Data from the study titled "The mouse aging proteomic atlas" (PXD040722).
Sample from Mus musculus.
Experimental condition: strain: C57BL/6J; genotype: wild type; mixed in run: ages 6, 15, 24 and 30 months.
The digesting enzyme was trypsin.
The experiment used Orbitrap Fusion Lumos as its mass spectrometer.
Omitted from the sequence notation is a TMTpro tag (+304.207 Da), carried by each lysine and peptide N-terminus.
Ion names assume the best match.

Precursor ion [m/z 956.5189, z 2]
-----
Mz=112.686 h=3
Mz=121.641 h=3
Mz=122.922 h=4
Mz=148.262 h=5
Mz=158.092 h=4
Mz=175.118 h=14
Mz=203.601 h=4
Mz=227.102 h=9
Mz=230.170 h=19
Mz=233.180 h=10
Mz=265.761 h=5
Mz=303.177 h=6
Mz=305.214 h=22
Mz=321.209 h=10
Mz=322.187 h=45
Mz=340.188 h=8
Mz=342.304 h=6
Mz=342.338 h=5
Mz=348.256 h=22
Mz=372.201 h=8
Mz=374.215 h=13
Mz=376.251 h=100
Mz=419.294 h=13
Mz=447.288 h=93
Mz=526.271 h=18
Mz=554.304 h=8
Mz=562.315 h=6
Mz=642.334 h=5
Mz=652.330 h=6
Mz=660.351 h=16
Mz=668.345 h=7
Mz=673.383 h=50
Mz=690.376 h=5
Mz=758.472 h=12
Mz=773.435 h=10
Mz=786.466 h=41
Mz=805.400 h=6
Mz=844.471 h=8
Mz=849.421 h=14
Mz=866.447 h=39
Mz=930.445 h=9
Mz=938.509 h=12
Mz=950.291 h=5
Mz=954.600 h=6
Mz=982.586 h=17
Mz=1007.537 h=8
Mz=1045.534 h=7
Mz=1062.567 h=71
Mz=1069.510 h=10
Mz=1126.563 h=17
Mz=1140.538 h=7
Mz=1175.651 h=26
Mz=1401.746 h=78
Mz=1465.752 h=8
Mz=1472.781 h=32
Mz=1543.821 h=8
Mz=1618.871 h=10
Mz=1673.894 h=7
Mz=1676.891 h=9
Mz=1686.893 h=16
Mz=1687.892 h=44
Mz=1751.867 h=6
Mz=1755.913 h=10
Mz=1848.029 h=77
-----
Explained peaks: 175.118 = y1 | 303.177 = y3 | 374.215 = y4 | 930.445 = y10 | 1126.563 = y12 | 1465.752 = y15 | 376.251 = b1 | 447.288 = b2 | 673.383 = b4 | 786.466 = b5 | 982.586 = b7 | 158.092 = y1-17 | 554.304 = y6-64 | 668.345 = y8-64 | 866.447 = y10-64 | 1062.567 = y12-64 | 1175.651 = y13-64 | 1401.746 = y15-64 | 1472.781 = y16-64 | 348.256 = a1 | 419.294 = a2 | 758.472 = a5 | 954.600 = a7 | 340.188 = internal-PEL | 305.214 = whole tag
Proposed sequence: AAPELPVPTGGPM(+15.99)AGAR
Estimated probability: 55%
Alternative assignments: AAPELPVPTGGP(+15.99)MAGAR 20%; AAPELPVP(+15.99)TGGPMAGAR 20%
Protein: V-type proton ATPase subunit B, brain isoform (Atp6v1b2, P62814); Location: 13-29; Taxon: Mus musculus